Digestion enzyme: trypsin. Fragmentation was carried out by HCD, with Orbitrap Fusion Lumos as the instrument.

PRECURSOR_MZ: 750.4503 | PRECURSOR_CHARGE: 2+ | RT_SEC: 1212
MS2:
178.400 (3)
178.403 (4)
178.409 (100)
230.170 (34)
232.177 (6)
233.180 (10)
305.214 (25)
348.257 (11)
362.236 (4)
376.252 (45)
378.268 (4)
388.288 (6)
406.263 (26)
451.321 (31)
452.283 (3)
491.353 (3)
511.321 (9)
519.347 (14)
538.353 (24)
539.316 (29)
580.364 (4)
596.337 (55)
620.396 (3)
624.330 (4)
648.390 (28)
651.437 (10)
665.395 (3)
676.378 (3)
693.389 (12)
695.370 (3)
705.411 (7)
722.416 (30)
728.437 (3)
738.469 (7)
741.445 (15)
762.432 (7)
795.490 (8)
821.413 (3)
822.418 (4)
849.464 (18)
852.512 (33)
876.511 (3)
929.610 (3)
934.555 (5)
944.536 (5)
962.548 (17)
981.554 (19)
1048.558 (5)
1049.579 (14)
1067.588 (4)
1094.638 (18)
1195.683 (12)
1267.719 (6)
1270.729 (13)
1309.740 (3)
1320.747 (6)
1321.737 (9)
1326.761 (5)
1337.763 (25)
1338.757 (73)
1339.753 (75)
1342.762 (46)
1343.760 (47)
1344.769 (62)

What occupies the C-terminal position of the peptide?
Residue: lysine (K).

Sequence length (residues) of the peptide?
Number of residues: 9.

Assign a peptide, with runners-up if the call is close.
(+304.21)-TLEGGSLSK(+304.21), firm, 99%

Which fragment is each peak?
{"451.321": "y1+", "538.353": "y2+", "651.437": "y3+", "738.469": "y4+", "795.490": "y5+", "852.512": "y6+", "981.554": "y7+", "1094.638": "y8+", "406.263": "b1+", "519.347": "b2+", "648.390": "b3+", "705.411": "b4+", "762.432": "b5+", "849.464": "b6+", "962.548": "b7+", "1049.579": "b8+", "944.536": "b7-H2O+", "378.268": "a1+", "491.353": "a2+", "620.396": "a3+", "934.555": "a7+", "741.445": "p-H2O++", "305.214": "intact tag"}

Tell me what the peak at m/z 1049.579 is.
m/z: 1049.579 | Ion: b8+ | Description: the first 8 residues (TLEGGSLS), charge 1+

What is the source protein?
Echinoderm microtubule-associated protein-like 2 (EML2, O95834), residues 233 to 241.

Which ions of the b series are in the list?
b1, b2, b3, b4, b5, b6, b7 and b8.

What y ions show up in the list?
y1, y2, y3, y4, y5, y6, y7 and y8.